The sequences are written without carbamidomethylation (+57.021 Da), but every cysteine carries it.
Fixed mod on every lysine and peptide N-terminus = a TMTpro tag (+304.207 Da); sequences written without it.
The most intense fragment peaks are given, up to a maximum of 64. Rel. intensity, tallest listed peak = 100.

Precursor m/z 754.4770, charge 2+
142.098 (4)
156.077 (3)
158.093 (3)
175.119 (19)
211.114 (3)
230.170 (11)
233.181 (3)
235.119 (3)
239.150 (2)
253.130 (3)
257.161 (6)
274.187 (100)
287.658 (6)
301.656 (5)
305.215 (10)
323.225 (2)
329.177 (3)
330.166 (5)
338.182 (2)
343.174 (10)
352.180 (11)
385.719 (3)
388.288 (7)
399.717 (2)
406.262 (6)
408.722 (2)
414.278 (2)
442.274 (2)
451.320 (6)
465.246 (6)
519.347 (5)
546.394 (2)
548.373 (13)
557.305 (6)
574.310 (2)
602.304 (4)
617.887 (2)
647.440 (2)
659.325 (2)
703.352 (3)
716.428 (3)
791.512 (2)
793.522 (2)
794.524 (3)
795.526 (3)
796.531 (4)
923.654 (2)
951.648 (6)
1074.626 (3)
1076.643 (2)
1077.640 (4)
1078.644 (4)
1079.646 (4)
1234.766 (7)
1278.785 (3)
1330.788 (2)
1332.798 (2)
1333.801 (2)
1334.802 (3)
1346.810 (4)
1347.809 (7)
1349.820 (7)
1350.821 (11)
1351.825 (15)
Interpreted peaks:
| m/z | ion |
|---|---|
| 175.12 | y(1) +R |
| 274.19 | y(2) +V |
| 557.31 | y(5) +PAD |
| 406.26 | b(1) +T |
| 519.35 | b(2) +L |
| 951.65 | b(3) +K |
| 1234.77 | b(6) +PAD |
| 617.89 | b(6)^2 |
| 158.09 | y(1)-17 |
| 257.16 | y(2)-17 |
| 923.65 | a(3) |
| 546.39 | internal LK |
| 716.43 | internal KPAD |
| 305.22 | intact tag |
Ranking:
1) TLKPADVR: confident
PTMs: only the fixed ones
Calculated monoisotopic mass: 1506.9379 Da
Mass error: +1.0 ppm
Share of listed intensity explained: 45%
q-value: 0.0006
Protein: Aldo-keto reductase family 7 member A3 (Akr7a3, P38918)
Location: 81-88
Species: Rattus norvegicus
Order taken from the database: P4-D6

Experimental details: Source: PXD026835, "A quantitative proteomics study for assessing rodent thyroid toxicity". The biological material was derived from Rattus norvegicus. Sample conditions: strain: Wistar (RjHan:WI), male; material: liver; fraction: 1. The digesting enzyme was trypsin. The instrument was Q Exactive HF, and the fragmentation method was HCD.